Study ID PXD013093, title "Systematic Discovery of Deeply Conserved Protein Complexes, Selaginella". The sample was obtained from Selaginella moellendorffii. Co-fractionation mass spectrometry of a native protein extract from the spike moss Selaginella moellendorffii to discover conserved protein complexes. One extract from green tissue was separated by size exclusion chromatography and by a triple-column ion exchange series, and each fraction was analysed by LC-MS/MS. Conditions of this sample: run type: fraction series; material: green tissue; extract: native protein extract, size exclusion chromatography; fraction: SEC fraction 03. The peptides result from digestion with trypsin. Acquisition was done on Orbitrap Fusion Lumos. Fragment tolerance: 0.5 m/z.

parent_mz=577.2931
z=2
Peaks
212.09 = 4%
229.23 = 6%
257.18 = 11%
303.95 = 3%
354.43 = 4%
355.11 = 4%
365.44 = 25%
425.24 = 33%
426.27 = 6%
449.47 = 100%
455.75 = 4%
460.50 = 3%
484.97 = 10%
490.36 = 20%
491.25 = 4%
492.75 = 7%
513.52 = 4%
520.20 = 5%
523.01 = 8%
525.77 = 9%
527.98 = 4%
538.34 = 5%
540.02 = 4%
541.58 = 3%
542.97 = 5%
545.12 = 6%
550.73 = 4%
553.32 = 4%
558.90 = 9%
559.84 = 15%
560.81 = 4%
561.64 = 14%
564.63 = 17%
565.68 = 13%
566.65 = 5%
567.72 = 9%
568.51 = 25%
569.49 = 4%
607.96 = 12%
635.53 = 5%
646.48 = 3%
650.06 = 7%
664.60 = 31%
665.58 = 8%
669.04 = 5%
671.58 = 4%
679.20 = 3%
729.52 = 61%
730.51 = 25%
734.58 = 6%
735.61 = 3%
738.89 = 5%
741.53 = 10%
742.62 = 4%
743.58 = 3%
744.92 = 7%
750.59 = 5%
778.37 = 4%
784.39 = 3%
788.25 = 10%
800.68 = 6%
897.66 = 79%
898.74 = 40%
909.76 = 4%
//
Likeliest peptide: GGAAPAPAAPAM[+15.9949]R
Assignment confidence: 99%
Chemical formula: C48H80N16O15S; Calculated monoisotopic mass: 1152.5710 Da; Precursor error: +0.6 ppm; Explained intensity: 66%; Bonds covered: 6 of 12; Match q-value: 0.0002; Protein match: Translation elongation factor EF1B beta/delta subunit guanine nucleotide exchange domain-containing protein (SELMODRAFT_94371, D8RIH5); Species: Selaginella moellendorffii; Stretches of unproven order: G1-A3, P7-A8, P10-R13
Annotated peaks: 490.36 y4, 561.64 y5, 729.52 y7, 365.44 y7++, 800.68 y8, 897.66 y9, 449.47 y9++, 484.97 y10++, 257.18 b4, 354.43 b5, 425.24 b6, 664.60 b9, 646.48 b9-H2O, 229.23 a4, 568.51 precursor-H2O++, 426.27 b6 13C, 491.25 y4 13C, 665.58 b9 13C, 730.51 y7 13C, 898.74 y9 13C